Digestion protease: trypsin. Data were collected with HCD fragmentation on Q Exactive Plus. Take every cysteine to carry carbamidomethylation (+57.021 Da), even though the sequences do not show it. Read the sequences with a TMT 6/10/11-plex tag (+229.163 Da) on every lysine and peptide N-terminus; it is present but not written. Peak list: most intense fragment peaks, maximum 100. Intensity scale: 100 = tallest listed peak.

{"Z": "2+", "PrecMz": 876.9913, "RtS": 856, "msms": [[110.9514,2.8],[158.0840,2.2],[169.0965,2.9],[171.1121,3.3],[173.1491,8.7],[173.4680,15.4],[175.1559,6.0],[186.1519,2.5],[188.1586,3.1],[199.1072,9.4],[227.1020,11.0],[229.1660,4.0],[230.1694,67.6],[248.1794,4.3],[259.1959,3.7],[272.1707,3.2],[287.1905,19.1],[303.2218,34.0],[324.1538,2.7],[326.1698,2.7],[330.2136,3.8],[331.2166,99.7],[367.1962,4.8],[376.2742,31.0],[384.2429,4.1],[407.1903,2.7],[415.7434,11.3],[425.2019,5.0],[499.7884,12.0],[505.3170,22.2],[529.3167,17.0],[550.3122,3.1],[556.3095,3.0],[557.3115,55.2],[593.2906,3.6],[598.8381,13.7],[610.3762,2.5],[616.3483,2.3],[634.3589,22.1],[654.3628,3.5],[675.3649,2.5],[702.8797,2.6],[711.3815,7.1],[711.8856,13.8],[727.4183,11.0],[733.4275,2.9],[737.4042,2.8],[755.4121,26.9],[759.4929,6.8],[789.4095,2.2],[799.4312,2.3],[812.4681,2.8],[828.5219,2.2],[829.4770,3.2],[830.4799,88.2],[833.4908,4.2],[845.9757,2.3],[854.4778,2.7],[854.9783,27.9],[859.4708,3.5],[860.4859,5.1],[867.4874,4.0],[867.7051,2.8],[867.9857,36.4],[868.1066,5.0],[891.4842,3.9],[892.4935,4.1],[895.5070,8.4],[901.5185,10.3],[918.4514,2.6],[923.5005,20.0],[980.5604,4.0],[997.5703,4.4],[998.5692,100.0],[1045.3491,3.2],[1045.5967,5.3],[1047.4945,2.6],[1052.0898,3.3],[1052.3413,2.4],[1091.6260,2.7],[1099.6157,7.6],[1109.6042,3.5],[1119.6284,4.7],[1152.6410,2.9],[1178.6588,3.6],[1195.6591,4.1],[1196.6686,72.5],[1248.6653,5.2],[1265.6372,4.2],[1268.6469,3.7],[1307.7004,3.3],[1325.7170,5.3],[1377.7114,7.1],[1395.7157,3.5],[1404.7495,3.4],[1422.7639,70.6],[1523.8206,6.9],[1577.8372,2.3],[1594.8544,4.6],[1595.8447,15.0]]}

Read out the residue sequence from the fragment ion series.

The precursor at m/z 876.9913 with charge 2+ has a neutral mass of 1751.968 Da.

y ladder (C-terminus first), start = water + proton (19.018):
y1 376.2742: +357.2564 = K(+229.16)
y2 505.3170: +129.0428 = E
y3 634.3589: +129.0419 = E
y4 733.4275: +99.0686 = V
y5 830.4799: +97.0524 = P
y6 901.5185: +71.0386 = A
y7 998.5692: +97.0507 = P
y8 1099.6157: +101.0465 = T
y9 1196.6686: +97.0529 = P
y10 1325.7170: +129.0484 = E
y11 1422.7639: +97.0469 = P
From the final y ion to the whole peptide (MH+): 330.21 = T with the terminal +229.16

The b-ion series, read from the N-terminus, with a start of 1.007 (one proton):
b1 331.2166: +330.2093 = T with the terminal +229.16
b3 557.3115: +226.0949 = possibly E + P (order not shown)
b4 654.3628: +97.0513 = P
b5 755.4121: +101.0493 = T
b7 923.5005: +168.0884 = possibly A + P (order not shown)
b9 1119.6284: +196.1279 = possibly P + V (order not shown)
b10 1248.6653: +129.0369 = E
b11 1377.7114: +129.0461 = E
From the final b ion to the full peptide (MH+, water subtracted): 357.25 = K(+229.16)

TPEPTPAPVEEK, calculated mass 1751.971 Da, is the peptide that was matched.

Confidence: confident, 99%
Interpreted peaks: 169.0965 is internal PA, 171.1121 is internal PT-CO, 199.1072 is internal PT, 227.1020 is internal PE, 230.1694 is tag ion, 303.2218 is a1, 324.1538 is internal PEP, 326.1698 is internal PVE, 331.2166 is b1, 367.1962 is internal PTPA, 376.2742 is y1, 425.2019 is internal PEPT, 499.7884 is y7^2, 505.3170 is y2, 529.3167 is a3, 550.3122 is y8^2, 557.3115 is b3, 593.2906 is internal PEPTPA, 598.8381 is y9^2, 616.3483 is y3-H2O, 634.3589 is y3, 654.3628 is b4, 702.8797 is y11-H2O^2, 711.8856 is y11^2, 727.4183 is a5, 733.4275 is y4, 737.4042 is b5-H2O, 755.4121 is b5, 812.4681 is y5-H2O, 830.4799 is y5, 867.9857 is parent-H2O^2, 895.5070 is a7, 901.5185 is y6, 923.5005 is b7, 980.5604 is y7-H2O, 998.5692 is y7, 1091.6260 is a9, 1099.6157 is y8, 1119.6284 is b9, 1178.6588 is y9-H2O, 1196.6686 is y9, 1248.6653 is b10, 1307.7004 is y10-H2O, 1325.7170 is y10, 1377.7114 is b11, 1404.7495 is y11-H2O, 1422.7639 is y11